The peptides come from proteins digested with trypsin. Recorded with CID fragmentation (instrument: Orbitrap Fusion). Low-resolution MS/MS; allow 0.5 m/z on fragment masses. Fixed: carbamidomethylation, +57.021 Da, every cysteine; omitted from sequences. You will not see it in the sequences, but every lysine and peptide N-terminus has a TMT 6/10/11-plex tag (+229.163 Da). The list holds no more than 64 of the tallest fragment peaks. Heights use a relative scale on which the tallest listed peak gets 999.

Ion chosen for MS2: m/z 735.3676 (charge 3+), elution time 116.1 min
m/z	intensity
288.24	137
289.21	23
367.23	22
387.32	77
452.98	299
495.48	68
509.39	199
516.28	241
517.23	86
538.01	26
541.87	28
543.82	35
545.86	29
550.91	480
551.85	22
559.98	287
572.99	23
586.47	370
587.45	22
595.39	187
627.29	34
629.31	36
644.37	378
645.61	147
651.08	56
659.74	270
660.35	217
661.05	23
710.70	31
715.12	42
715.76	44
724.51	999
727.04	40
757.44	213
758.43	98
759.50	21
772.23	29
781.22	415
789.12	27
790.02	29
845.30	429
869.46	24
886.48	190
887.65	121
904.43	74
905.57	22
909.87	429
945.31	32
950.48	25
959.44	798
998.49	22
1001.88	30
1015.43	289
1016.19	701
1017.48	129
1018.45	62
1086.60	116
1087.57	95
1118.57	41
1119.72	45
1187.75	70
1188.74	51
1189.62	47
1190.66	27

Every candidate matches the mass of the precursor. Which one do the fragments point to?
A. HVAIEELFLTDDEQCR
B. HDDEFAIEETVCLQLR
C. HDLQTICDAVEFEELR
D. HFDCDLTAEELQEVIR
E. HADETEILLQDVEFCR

HFDCDLTAEELQEVIR, labeled D.

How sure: 0.99
Peak assignments:
- 724.51: b(10)^2
- 959.44: b(14)^2
- 845.30: b(12)^2
- 909.87: b(13)^2
- 781.22: b(11)^2
- 644.37: y(5)
- 586.47: b(8)-H2O^2
- 452.98: b(5)^2
- 1015.43: b(15)^2 or y(8)
- 559.98: b(7)^2
- 659.74: b(9)^2
- 516.28: y(4)
- 757.44: y(6)
- 509.39: b(6)^2
- 886.48: y(7)
- 595.39: b(8)^2
- 288.24: y(2)
- 1017.48: b(6)
- 887.65: y(7) 13C
- 1086.60: y(9)
- 758.43: y(6) 13C
- 1087.57: y(9) 13C
- 517.23: y(4) 13C
- 387.32: y(3)
- 904.43: b(5)
- 1187.75: y(10)
- 1018.45: b(6) 13C
- 1188.74: y(10) 13C
- 1118.57: b(7)
- 629.31: b(3)
- 543.82: y(9)^2
- 627.29: y(5)-NH3
- 869.46: y(7)-NH3
- 367.23: b(1)
- 905.57: b(5) 13C
- 998.49: y(8)-NH3